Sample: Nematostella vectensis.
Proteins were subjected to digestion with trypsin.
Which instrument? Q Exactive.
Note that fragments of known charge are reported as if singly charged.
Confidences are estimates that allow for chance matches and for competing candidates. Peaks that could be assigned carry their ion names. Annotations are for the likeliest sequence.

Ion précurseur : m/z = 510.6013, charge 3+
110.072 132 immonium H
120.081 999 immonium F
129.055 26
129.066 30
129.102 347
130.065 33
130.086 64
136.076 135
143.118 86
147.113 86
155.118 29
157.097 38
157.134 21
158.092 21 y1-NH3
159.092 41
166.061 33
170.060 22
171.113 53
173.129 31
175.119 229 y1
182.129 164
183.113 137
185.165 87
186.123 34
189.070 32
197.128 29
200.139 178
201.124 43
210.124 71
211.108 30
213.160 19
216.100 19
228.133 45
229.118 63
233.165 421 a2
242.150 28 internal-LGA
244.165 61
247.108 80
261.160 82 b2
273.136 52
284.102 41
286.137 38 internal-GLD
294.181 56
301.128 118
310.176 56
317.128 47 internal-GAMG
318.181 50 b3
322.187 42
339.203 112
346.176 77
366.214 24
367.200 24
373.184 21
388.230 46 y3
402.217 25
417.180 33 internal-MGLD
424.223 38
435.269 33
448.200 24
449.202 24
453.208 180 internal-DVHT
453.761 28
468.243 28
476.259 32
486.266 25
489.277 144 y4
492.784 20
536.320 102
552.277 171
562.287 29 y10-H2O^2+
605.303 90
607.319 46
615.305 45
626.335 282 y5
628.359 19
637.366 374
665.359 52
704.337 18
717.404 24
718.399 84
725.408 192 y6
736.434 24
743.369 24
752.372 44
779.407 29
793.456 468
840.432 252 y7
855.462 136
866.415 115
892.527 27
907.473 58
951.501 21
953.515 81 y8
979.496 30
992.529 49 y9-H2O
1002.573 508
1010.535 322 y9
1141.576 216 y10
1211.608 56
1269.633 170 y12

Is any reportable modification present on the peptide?
No.

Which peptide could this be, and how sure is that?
{"FLGAMGLDVHTNVR": "very high"}

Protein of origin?
Glycerol-3-phosphate dehydrogenase (NEMVEDRAFT_v1g246617, A7SPN7), residues 556 to 569.

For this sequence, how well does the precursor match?
Calculated m/z 510.6013 implies an error of 0.0 ppm.